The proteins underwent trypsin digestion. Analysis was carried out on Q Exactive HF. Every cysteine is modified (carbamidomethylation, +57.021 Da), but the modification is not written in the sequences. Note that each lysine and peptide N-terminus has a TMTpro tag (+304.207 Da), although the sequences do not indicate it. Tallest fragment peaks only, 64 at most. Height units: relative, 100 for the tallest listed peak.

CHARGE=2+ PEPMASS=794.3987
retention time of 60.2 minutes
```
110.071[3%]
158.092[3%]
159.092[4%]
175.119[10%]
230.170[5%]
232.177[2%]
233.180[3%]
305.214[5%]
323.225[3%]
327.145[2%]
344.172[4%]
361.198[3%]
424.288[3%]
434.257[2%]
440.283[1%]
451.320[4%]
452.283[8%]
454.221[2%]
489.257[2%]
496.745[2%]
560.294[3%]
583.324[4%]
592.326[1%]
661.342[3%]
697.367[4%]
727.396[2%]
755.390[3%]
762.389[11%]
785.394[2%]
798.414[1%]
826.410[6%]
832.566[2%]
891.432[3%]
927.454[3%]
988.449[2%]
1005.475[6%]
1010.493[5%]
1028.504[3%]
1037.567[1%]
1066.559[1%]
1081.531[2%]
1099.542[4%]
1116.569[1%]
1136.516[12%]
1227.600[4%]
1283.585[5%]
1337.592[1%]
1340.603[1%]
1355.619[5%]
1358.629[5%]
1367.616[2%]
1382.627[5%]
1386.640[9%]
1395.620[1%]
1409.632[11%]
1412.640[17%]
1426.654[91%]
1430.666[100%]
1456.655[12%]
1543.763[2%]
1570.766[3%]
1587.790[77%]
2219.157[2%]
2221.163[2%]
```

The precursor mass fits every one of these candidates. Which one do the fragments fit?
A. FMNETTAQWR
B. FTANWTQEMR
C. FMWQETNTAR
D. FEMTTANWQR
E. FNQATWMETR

Option A, FMNETTAQWR. b and y ions with a match: 17 for A, 3 for B, 5 for C, 5 for D and 3 for E.

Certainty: 0.99
Annotation: 1587.79: p; 1136.52: y9; 762.39: y6; 175.12: y1; 452.28: b1; 826.41: b4; 1005.48: y8; 305.21: intact tag; 1010.49: b6-H2O; 159.09: Imm-W; 697.37: b3; 1227.60: b8; 344.17: y2-NH3; 1099.54: b7; 583.32: b2; 891.43: y7; 1028.50: b6; 424.29: a1; 927.45: b5; 158.09: y1-NH3; 560.29: y4; 661.34: y5; 361.20: y2; 988.45: y8-NH3; 489.26: y3; 1081.53: b7-H2O; 785.39: p-H2O^2; 798.41: a4